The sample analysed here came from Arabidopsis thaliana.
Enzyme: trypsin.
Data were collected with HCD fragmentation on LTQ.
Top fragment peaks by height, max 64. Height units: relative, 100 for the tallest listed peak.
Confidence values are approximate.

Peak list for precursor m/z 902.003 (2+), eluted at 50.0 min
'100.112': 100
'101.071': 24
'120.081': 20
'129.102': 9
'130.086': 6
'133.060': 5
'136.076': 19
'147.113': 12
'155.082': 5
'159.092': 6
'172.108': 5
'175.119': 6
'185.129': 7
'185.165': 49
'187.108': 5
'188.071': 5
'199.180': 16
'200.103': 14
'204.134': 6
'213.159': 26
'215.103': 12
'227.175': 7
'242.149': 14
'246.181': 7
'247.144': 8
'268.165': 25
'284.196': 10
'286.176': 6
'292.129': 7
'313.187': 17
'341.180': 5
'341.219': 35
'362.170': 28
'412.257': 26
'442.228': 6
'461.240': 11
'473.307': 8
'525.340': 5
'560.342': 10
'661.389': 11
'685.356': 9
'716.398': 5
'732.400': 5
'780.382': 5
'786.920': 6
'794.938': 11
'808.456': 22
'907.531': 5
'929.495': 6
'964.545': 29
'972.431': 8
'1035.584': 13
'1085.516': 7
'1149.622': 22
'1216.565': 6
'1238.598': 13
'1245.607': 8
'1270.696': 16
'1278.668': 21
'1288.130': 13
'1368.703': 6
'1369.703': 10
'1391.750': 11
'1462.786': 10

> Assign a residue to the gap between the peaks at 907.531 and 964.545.
Subtraction gives 57.014, which matches the residue mass of glycine (G) (57.021).

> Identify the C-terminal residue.
That is lysine (K).

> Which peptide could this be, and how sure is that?
VLQALENAGVFTSGGLVK (99%)

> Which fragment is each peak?
Q immonium at 101.071 | F immonium at 120.081 | y1-H2O at 129.102 | y1-NH3 at 130.086 | y1 at 147.113 | internal QA-CO at 172.108 | internal AL at 185.129 | a2 at 185.165 | internal QA at 200.103 | b2 at 213.159 | internal LQ at 242.149 | y2 at 246.181 | internal VF at 247.144 | internal LQA at 313.187 | b3 at 341.219 | b4 at 412.257 | internal QALE at 442.228 | y5 at 473.307 | b5 at 525.340 | y6 at 560.342 | y7 at 661.389 | y16-H2O++ at 786.920 | y8 at 808.456 | y9 at 907.531 | y10 at 964.545 | y11 at 1035.584 | y12 at 1149.622 | y13 at 1278.668 | b14-H2O at 1369.703 | y14 at 1391.750 | y15 at 1462.786

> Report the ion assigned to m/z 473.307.
m/z 473.307: y5, the last 5 residues (GGLVK), charge 1+.